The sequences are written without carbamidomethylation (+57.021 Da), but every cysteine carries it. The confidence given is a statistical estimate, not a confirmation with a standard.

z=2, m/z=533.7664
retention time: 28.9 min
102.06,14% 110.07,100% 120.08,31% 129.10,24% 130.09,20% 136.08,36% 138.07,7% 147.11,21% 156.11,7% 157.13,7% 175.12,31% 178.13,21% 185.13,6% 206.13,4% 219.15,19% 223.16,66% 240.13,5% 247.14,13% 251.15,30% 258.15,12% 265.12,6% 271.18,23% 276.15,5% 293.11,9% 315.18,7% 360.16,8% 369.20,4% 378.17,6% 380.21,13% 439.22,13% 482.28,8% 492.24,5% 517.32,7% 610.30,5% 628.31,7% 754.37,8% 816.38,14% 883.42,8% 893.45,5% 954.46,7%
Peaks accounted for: 147.11 (y1 +K), 276.15 (y2 +E), 439.22 (y3 +Y), 816.38 (y6 +FTE), 251.15 (b2 +HI), 628.31 (b5 +FTE), 129.10 (y1-H2O), 130.09 (y1-NH3), 258.15 (y2-H2O), 380.21 (b3-H2O), 610.30 (b5-H2O), 223.16 (a2), 265.12 (EY-CO internal), 293.11 (EY internal), 360.16 (FTE-H2O internal), 378.17 (FTE internal), 102.06 (imm. E), 110.07 (imm. H), 120.08 (imm. F), 136.08 (imm. Y)
Peptide: HIFTEYEK
Match confidence: almost certain, 99%
Mods: none
Formula: C50H71N11O15
Monoisotopic mass: 1065.5131 Da
Intensity explained: 68%
Backbone bonds with an ion: 4 of 7
Order not shown by the fragments: H1-I2, F3-E5

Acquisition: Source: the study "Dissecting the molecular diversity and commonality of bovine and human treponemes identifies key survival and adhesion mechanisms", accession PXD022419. Sample conditions: material: cell pellet. Digested with trypsin. Instrument: Q Exactive.